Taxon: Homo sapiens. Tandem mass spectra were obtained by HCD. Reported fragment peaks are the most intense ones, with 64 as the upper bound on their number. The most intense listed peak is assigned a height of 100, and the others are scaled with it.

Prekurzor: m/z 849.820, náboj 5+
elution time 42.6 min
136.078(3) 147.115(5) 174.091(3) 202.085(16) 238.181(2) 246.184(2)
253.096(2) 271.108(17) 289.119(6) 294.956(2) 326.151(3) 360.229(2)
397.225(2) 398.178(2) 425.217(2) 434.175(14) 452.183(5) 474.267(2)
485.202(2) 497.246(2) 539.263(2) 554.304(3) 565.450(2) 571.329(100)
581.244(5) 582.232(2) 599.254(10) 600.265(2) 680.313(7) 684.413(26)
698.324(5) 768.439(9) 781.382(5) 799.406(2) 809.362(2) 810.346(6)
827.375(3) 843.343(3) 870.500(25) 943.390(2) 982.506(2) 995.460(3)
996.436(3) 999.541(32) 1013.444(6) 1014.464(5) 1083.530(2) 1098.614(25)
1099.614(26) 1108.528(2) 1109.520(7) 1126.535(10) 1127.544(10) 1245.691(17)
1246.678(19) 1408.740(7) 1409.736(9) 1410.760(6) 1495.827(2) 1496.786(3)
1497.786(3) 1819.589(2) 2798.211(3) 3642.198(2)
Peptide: (ac)-TVFRGPMSMKEVDEQMLAIQSKNSSYFVEWIPNNVK (prob. 0.90)
PTMs: acetylation on the N-terminus
Elemental formula: C189H294N48O57S3
Monoisotopic mass: 4244.0745 Da
Explained intensity: 65%
Cleavages seen: 11 of 35
Source protein: Tubulin beta-6 chain (TUBB6, Q9BUF5)
Position in protein: 315-350
Species: Homo sapiens
Measured neutral mass: 4244.064 Da
Residues whose order the peaks leave open: T1-S25
Peak annotations: 136.078 is imm. Y; 147.115 is y(1); 174.091 is int. NS-CO; 202.085 is int. NS; 246.184 is y(2); 271.108 is int. NSS-H2O; 289.119 is int. NSS; 326.151 is int. PNN; 360.229 is y(3); 398.178 is int. SYF; 425.217 is int. PNNV; 452.183 is int. NSSY; 474.267 is y(4); 497.246 is int. SYFV; 554.304 is y(5)-NH3; 571.329 is y(5); 684.413 is y(6); 870.500 is y(7); 982.506 is y(8)-NH3; 999.541 is y(8); 1098.614 is y(9); 1099.614 is y(9) isotope; 1245.691 is y(10); 1408.740 is y(11); 1409.736 is y(11) isotope